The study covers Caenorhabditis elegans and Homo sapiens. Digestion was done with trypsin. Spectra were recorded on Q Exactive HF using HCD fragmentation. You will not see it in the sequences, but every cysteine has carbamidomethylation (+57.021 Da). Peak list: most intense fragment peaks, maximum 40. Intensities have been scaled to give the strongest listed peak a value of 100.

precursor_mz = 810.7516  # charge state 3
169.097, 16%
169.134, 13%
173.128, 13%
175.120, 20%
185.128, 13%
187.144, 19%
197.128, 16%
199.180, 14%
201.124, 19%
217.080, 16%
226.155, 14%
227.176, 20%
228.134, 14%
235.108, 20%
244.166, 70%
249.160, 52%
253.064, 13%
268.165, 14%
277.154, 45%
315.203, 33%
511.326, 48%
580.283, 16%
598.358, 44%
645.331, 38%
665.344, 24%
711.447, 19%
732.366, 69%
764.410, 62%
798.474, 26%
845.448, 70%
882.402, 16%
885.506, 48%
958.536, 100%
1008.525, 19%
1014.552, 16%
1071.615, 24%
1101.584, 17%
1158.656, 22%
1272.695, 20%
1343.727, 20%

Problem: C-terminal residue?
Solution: Lysine (K).

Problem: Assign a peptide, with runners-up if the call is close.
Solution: AIQNTHVPFFSSSESSLSPVAPK
Conf.: secure, 99%

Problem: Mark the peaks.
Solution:
ion	m/z
b2	185.13
y2-H2O	226.16
y2	244.17
int PVA	268.17
y3	315.20
y5	511.33
y6	598.36
b6	665.34
y7	711.45
b7	764.41
y8	798.47
y9	885.51
b9	1008.53
y10	1014.55
y11	1101.58

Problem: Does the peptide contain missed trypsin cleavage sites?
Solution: No.